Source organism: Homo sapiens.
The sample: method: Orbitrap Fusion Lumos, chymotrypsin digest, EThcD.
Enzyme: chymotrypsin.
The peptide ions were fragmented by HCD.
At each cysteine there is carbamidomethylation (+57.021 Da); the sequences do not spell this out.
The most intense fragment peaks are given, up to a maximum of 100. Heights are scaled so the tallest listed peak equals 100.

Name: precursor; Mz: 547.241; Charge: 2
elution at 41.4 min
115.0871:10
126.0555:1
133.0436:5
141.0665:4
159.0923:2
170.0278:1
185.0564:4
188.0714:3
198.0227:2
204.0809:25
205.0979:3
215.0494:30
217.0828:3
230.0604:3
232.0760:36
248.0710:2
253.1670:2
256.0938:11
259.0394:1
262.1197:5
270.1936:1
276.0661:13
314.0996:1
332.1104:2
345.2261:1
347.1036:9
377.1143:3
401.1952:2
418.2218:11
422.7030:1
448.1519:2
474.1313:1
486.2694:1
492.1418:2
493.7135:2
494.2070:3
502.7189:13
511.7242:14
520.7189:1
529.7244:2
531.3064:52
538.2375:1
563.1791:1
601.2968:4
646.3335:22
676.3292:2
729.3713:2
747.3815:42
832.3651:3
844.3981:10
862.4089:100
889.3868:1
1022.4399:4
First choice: ACDTDLRGW, confident, 99%
Monoisotopic mass: 1092.4658 Da | Bonds covered: 8 of 8 | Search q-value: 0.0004 | From protein: Uromodulin (UMOD, P07911) | Organism: Homo sapiens
What each peak is: imm. C(cam) 133.0436 | imm. W 159.0923 | a2 204.0809 | y1 205.0979 | int. DT 217.0828 | b2 232.0760 | int. CD-CO 248.0710 | y2 262.1197 | int. LR 270.1936 | int. CD 276.0661 | int. DTD-H2O 314.0996 | int. DTD 332.1104 | b3 347.1036 | int. CDT 377.1143 | y3-NH3 401.1952 | y3 418.2218 | y7-H2O²⁺ 422.7030 | b4 448.1519 | int. TDLR 486.2694 | int. CDTD 492.1418 | y8-H2O²⁺ 502.7189 | y8²⁺ 511.7242 | y4 531.3064 | precursor-H2O²⁺ 538.2375 | b5 563.1791 | y5 646.3335 | y6-H2O 729.3713 | y6 747.3815 | b7 832.3651 | y7-H2O 844.3981 | y7 862.4089 | b8 889.3868 | y8 1022.4399